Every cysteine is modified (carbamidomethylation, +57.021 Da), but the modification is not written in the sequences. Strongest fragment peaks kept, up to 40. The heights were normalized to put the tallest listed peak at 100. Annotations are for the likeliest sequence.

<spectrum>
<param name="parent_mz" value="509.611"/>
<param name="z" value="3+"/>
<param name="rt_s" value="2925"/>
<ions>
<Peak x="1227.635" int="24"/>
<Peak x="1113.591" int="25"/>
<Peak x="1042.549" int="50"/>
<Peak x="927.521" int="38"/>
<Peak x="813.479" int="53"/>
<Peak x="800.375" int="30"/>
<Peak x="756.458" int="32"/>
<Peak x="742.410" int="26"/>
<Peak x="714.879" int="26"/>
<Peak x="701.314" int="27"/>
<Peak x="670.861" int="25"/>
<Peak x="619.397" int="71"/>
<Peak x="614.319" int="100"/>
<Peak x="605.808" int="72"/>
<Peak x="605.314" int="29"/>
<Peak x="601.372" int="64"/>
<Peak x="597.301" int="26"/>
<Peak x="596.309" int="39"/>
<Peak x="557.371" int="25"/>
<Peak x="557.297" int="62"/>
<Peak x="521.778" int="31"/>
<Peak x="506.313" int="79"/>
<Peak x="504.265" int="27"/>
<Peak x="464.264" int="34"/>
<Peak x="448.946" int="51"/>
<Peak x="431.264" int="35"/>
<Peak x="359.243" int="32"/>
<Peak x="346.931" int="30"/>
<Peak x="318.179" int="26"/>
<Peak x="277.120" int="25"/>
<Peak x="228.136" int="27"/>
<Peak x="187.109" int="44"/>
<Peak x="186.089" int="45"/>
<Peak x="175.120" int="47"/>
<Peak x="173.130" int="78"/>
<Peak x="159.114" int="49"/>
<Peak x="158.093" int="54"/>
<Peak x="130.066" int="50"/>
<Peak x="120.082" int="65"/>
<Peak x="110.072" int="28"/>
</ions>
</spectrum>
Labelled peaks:
175.12 → y1 +R
359.24 → y3 +AL
506.31 → y4 +F
619.40 → y5 +L
756.46 → y6 +H
813.48 → y7 +G
927.52 → y8 +N
464.26 → y8^2+
1042.55 → y9 +D
521.78 → y9^2+
1113.59 → y10 +A
557.30 → y10^2+
1227.64 → y11 +N
614.32 → y11^2+
670.86 → y12^2+ +I
187.11 → b2 +VS
158.09 → y1-17
605.31 → y11-18^2+
605.81 → y11-17^2+
159.11 → a2
186.09 → internal NA
228.14 → internal IN
110.07 → immonium H
120.08 → immonium F
Proposed peptide: VSINADNGHLFALR (confident, 99%)
Modifications: none
Molecular formula: C67H107N21O20
Precursor neutral mass: 1525.811 Da

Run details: Taxonomy: Homo sapiens. Fragmented by HCD.